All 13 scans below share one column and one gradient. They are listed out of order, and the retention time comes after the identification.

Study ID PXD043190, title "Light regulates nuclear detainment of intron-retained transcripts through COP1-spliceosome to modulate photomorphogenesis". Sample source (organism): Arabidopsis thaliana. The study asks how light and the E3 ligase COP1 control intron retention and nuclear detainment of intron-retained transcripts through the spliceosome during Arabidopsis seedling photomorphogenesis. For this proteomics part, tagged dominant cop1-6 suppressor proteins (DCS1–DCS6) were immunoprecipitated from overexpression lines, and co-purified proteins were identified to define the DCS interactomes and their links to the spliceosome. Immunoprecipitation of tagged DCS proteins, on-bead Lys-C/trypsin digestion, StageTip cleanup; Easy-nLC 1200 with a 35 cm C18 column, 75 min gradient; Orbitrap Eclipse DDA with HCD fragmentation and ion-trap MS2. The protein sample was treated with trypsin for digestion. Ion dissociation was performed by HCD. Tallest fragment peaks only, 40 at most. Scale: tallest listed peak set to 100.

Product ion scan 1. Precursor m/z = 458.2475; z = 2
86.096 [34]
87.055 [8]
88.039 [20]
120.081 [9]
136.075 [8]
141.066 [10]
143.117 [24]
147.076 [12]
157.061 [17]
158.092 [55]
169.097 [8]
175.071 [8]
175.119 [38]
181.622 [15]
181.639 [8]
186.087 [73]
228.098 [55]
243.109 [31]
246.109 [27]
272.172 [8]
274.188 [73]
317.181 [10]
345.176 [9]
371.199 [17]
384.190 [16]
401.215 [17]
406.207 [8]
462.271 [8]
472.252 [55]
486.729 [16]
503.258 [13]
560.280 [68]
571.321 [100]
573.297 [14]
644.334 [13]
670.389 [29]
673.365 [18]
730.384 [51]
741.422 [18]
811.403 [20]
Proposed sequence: SSAVVAPER
Confidence: very high, 99%
Peak labels: a2 (147.076), b2-H2O (157.061), y1-NH3 (158.092), internal AP (169.097), b2 (175.071), y1 (175.119), b3-H2O (228.098), b3 (246.109), a4 (317.181), b4 (345.176), y3-NH3 (384.190), y3 (401.215), y4 (472.252), y5 (571.321), y6 (670.389), y7 (741.422)
Retention time: 19.8 min

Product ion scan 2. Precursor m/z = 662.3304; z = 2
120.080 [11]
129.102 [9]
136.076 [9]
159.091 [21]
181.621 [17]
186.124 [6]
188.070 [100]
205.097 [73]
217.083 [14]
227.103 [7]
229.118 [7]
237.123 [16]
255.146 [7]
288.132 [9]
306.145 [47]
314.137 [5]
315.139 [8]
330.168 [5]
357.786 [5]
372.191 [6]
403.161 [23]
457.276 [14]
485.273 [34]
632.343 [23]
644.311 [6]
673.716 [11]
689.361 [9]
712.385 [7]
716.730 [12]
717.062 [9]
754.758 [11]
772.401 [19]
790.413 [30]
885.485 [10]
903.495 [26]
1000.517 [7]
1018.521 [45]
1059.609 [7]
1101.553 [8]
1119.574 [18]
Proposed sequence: KGDAIFGTIDTW
Confidence: very high, 99%
Peak labels: imm F (120.080), imm W (159.091), b2 (186.124), y1 (205.097), internal DT (217.083), internal ID (229.118), y2-H2O (288.132), y2 (306.145), internal TID (330.168), b4 (372.191), y3-H2O (403.161), a5 (457.276), b5 (485.273), b6 (632.343), b7 (689.361), b8-H2O (772.401), b8 (790.413), b9-H2O (885.485), b9 (903.495), b10-H2O (1000.517), b10 (1018.521), b11-H2O (1101.553), b11 (1119.574)
Retention time: 99.4 min

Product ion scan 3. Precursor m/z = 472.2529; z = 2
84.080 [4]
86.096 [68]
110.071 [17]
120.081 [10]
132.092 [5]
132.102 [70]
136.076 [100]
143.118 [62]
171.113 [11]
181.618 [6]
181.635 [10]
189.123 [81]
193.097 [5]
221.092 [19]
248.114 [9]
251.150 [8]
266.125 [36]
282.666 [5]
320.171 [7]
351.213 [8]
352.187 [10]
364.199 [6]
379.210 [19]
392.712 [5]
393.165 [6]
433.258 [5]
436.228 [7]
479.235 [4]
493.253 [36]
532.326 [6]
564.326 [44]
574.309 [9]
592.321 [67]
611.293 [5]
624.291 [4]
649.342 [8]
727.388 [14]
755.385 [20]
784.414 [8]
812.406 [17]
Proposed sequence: GAHLGGVYGL
Confidence: very high, 99%
Peak labels: imm L/I (86.096), imm H (110.071), y1 (132.102), imm Y (136.076), y2-H2O (171.113), y2 (189.123), internal YG-CO (193.097), internal YG (221.092), b3-H2O (248.114), internal HL (251.150), b3 (266.125), a4 (351.213), y3 (352.187), b4 (379.210), b5 (436.228), b6 (493.253), a7 (564.326), b7-H2O (574.309), b7 (592.321), a8 (727.388), b8 (755.385), a9 (784.414), b9 (812.406)
Retention time: 63.7 min

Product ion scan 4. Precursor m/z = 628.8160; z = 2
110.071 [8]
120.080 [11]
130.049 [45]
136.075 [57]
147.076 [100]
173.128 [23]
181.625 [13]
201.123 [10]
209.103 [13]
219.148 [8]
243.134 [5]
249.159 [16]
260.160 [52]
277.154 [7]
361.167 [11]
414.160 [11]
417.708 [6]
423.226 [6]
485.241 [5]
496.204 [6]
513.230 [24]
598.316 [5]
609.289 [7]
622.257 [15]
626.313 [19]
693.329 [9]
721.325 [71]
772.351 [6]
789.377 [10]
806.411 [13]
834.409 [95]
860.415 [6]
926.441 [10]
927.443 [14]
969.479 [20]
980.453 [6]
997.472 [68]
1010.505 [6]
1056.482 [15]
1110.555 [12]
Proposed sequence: AHPSDNVLYIQ
Confidence: very high, 99%
Peak labels: imm H (110.071), y1-NH3 (130.049), imm Y (136.075), y1 (147.076), b2 (209.103), y2-NH3 (243.134), internal LY-CO (249.159), y2 (260.160), internal LY (277.154), b7^2 (361.167), internal PSDN (414.160), b8^2 (417.708), y3 (423.226), internal PSDNV (513.230), b6 (622.257), internal PSDNVL (626.313), a7 (693.329), b7 (721.325), a8 (806.411), b8 (834.409), a9 (969.479), b9-NH3 (980.453), b9 (997.472), b10 (1110.555)
Retention time: 57.5 min

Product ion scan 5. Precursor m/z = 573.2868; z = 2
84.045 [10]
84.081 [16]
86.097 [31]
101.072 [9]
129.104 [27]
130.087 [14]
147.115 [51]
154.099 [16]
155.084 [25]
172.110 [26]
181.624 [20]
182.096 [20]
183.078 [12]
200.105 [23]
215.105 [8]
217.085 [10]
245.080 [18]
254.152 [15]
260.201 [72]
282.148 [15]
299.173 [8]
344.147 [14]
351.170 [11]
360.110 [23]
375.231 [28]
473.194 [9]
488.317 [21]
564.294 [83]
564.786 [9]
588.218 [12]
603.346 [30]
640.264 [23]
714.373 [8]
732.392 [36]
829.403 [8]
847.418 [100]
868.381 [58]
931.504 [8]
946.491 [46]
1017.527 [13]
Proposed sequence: QAVDEDIDLK
Confidence: very high, 99%
Peak labels: imm E-H2O (84.045), imm K-NH3 (84.081), imm L/I (86.097), a1 (101.072), y1-H2O (129.104), y1-NH3 (130.087), y1 (147.115), a2 (172.110), b2-H2O (182.096), b2-NH3 (183.078), b2 (200.105), internal VD (215.105), internal DE-CO (217.085), internal DE (245.080), y2 (260.201), b3-NH3 (282.148), b3 (299.173), internal DED (360.110), y3 (375.231), internal DEDI (473.194), y4 (488.317), parent-H2O^2 (564.294), parent-NH3^2 (564.786), y5 (603.346), b6-H2O (640.264), y6-H2O (714.373), y6 (732.392), y7-H2O (829.403), y7 (847.418), b8-H2O (868.381), y8 (946.491), y9 (1017.527)
Retention time: 47.1 min

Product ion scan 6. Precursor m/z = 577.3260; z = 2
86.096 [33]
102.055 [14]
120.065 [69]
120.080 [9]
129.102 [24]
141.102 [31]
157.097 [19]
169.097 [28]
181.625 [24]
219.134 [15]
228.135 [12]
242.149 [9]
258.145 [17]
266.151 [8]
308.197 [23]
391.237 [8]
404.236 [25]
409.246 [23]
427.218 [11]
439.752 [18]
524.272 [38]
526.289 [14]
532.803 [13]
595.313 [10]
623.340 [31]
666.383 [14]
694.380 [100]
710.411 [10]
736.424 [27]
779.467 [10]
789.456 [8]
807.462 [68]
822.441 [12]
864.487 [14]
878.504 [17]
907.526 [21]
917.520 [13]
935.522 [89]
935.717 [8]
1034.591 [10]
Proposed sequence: APPLTDVIAGVT
Confidence: very high, 99%
Peak labels: imm L/I (86.096), y1-H2O (102.055), y1 (120.065), internal GV-CO (129.102), a2 (141.102), internal GV (157.097), b2 (169.097), y2 (219.134), internal AGV (228.135), internal IAG (242.149), y3-H2O (258.145), b3 (266.151), internal PPL (308.197), internal PPLT (409.246), internal PLTD (427.218), internal PPLTD (524.272), internal PLTDV (526.289), b6 (595.313), internal PPLTDV (623.340), a7 (666.383), b7 (694.380), a8 (779.467), b8-H2O (789.456), b8 (807.462), b9 (878.504), a10 (907.526), b10-H2O (917.520), b10 (935.522), b11 (1034.591)
Retention time: 101.3 min

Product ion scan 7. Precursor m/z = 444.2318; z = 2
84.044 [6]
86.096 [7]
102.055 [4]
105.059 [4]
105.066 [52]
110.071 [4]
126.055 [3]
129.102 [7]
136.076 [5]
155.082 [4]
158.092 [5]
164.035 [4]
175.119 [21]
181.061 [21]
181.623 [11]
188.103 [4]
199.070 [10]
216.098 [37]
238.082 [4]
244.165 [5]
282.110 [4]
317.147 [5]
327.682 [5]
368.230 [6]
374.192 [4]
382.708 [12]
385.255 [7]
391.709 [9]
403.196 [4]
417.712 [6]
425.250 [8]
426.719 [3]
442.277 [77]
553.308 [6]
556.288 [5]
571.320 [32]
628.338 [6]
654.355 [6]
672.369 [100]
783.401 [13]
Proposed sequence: SQTEGPLR
Confidence: very high, 99%
Peak labels: imm E-H2O (84.044), imm L/I (86.096), imm E (102.055), internal GP (155.082), y1-NH3 (158.092), y1 (175.119), a2 (188.103), b2-NH3 (199.070), b2 (216.098), b3 (317.147), y6-H2O^2 (327.682), y3-NH3 (368.230), y3 (385.255), y7-H2O^2 (391.709), y4-NH3 (425.250), y4 (442.277), y5-H2O (553.308), y5 (571.320), y6-H2O (654.355), y6 (672.369), y7-NH3 (783.401)
Retention time: 18.2 min

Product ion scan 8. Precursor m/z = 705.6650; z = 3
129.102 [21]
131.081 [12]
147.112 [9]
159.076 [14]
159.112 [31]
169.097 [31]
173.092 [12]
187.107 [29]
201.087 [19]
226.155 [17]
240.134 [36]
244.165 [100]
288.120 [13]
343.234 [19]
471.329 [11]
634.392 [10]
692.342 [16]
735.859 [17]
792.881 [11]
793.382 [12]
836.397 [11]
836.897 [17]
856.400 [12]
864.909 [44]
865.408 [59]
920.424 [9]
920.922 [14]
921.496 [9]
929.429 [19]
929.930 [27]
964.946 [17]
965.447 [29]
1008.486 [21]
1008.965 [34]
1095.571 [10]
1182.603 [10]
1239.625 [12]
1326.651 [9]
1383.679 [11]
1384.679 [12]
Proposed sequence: VSAEGSNSGSGSSSSEAYKVPK
Confidence: very high, 99%
Peak labels: y1-H2O (129.102), internal SA-CO (131.081), y1 (147.112), internal SA (159.076), a2 (159.112), b2-H2O (169.097), internal AE-CO (173.092), b2 (187.107), internal AE (201.087), y2-H2O (226.155), b3-H2O (240.134), y2 (244.165), internal SAE (288.120), y3 (343.234), y4 (471.329), y5 (634.392), y14^2 (692.342), y15^2 (735.859), y16^2 (792.881), y16^2 iso1 (793.382), y17^2 (836.397), y17^2 iso1 (836.897), y18-NH3^2 (856.400), y18^2 (864.909), y18^2 iso1 (865.408), y19-H2O^2 (920.424), y19-NH3^2 (920.922), y19^2 (929.429), y19^2 iso1 (929.930), y20^2 (964.946), y20^2 iso1 (965.447), y10 (1095.571), y11 (1182.603), y12 (1239.625), y13 (1326.651), y14 (1383.679), y14 iso1 (1384.679)
Retention time: 27.7 min

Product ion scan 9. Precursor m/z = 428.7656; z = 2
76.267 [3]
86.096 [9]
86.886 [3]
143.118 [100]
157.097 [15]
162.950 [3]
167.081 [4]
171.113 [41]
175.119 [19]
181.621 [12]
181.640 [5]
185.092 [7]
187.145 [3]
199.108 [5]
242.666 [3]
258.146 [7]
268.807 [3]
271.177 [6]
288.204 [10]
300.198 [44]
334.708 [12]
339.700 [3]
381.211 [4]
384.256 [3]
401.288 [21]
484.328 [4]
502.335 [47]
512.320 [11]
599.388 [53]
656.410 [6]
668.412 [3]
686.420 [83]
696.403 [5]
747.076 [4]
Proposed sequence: AVSPTILR
Confidence: very high, 99%
Peak labels: imm L/I (86.096), a2 (143.118), internal SP-CO (157.097), internal SP-H2O (167.081), b2 (171.113), y1 (175.119), internal SP (185.092), internal PT (199.108), y4-H2O^2 (242.666), b3 (258.146), y2-NH3 (271.177), y2 (288.204), y5^2 (300.198), y6-H2O^2 (334.708), y3-NH3 (384.256), y3 (401.288), y4-H2O (484.328), y4 (502.335), y5 (599.388), y6-H2O (668.412), y6 (686.420)
Retention time: 41.2 min

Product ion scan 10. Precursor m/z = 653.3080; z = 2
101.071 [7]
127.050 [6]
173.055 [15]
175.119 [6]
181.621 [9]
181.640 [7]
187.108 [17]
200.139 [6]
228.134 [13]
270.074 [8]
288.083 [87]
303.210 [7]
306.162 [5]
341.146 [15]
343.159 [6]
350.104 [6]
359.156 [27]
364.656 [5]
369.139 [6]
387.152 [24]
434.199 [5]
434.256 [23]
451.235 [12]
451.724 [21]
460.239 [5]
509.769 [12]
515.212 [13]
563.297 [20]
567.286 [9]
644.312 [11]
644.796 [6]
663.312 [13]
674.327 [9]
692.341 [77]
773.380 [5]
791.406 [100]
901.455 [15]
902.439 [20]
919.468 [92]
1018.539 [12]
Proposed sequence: GDDVQVEEMRK
Confidence: very high, 99%
Peak labels: imm Q (101.071), b2 (173.055), internal VQ-CO (200.139), internal VQ (228.134), b3-H2O (270.074), b3 (288.083), y2 (303.210), internal DVQ (343.159), a4 (359.156), b4-H2O (369.139), b4 (387.152), y3 (434.256), y7-H2O^2 (451.235), y7-NH3^2 (451.724), y7^2 (460.239), y8^2 (509.769), b5 (515.212), y4 (563.297), y9^2 (567.286), parent-H2O^2 (644.312), parent-NH3^2 (644.796), y5-H2O (674.327), y5 (692.341), y6 (791.406), y7-H2O (901.455), y7-NH3 (902.439), y7 (919.468), y8 (1018.539)
Retention time: 24.6 min

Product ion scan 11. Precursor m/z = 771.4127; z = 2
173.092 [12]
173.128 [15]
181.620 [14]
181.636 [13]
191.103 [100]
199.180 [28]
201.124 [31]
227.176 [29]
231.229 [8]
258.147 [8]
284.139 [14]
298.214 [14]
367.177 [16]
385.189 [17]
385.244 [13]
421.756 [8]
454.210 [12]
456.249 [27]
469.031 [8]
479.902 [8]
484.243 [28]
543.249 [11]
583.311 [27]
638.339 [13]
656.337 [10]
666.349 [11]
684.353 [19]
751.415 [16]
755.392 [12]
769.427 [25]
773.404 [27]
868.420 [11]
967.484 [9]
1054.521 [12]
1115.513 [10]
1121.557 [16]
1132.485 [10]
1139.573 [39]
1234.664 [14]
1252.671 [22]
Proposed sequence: LLASPWTPESGLVTA
Confidence: very high, 99%
Peak labels: y2-H2O (173.092), internal VT-CO (173.128), y2 (191.103), a2 (199.180), internal VT (201.124), b2 (227.176), internal SGL (258.147), internal PW (284.139), b3 (298.214), internal PWT-H2O (367.177), internal PWT (385.189), b4 (385.244), internal PESGL (484.243), internal PESGLV (583.311), b7-H2O (751.415), y8-H2O (755.392), b7 (769.427), y8 (773.404), b11-H2O (1121.557), b11 (1139.573), b12 (1252.671)
Retention time: 108.4 min

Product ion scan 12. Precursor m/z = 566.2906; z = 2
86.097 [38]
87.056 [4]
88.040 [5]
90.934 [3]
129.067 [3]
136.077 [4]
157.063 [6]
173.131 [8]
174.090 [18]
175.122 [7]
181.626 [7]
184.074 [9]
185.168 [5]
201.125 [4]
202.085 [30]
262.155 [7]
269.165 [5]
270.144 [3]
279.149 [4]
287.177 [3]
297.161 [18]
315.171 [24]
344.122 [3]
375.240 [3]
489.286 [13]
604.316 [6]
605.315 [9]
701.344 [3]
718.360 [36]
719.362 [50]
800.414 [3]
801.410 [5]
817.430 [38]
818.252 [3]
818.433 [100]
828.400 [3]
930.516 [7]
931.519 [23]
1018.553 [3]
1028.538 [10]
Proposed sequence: NSIVNDNISR
Confidence: very high, 99%
Peak labels: imm L/I (86.097), a1 (87.056), imm D (88.040), internal SI-CO (173.131), a2 (174.090), y1 (175.122), b2-H2O (184.074), internal SI (201.125), b2 (202.085), y2 (262.155), a3 (287.177), b3-H2O (297.161), b3 (315.171), y3 (375.240), y4 (489.286), y5 (604.316), y6 (718.360), y7 (817.430), y8 (930.516)
Retention time: 34.1 min

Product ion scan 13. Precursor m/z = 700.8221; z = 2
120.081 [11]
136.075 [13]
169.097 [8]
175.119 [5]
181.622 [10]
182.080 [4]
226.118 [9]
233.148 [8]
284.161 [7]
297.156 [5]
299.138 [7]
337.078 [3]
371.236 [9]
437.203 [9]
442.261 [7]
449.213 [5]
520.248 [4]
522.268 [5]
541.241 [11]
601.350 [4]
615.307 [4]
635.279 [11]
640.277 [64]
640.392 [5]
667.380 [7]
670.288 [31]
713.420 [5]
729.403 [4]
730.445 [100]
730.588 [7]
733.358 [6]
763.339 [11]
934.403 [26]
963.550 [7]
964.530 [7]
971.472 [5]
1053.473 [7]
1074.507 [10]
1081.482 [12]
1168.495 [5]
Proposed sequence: RYEADQGNFSTL
Confidence: very high, 98%
Peak labels: imm F (120.081), imm Y (136.075), y2 (233.148), b3 (449.213), b4 (520.248), b9^2 (541.241), b5 (635.279), b6 (763.339), b8 (934.403), a9 (1053.473), b9 (1081.482), b10 (1168.495)
Retention time: 54.4 min